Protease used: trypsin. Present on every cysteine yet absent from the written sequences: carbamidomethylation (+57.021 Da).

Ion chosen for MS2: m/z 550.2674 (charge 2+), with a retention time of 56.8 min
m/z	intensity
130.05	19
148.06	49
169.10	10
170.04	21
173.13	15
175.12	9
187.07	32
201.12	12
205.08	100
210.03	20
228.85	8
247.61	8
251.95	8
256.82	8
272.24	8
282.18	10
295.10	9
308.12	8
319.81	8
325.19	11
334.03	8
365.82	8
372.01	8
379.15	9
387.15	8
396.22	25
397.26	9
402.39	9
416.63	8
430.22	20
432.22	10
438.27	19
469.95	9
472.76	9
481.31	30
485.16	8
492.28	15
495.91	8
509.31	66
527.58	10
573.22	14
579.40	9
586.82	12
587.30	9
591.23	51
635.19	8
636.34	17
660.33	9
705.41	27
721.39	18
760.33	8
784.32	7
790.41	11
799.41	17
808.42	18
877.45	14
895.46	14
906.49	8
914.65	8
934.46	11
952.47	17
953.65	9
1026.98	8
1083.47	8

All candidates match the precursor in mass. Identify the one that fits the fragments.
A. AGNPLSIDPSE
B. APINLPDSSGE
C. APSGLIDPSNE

APINLPDSSGE, choice B.

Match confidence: 0.98
Fragment assignments:
205.08 → y2
509.31 → b5
591.23 → y6
148.06 → y1
187.07 → y2-18
481.31 → a5
396.22 → b4
130.05 → y1-18
438.27 → int(PINL)
721.39 → b7
808.42 → b8
952.47 → b10
492.28 → b5-17
877.45 → b9-18
573.22 → y6-18
895.46 → b9
790.41 → b8-18
325.19 → int(PIN)
934.46 → b10-18
282.18 → b3
169.10 → b2
379.15 → y4
387.15 → int(PDSS)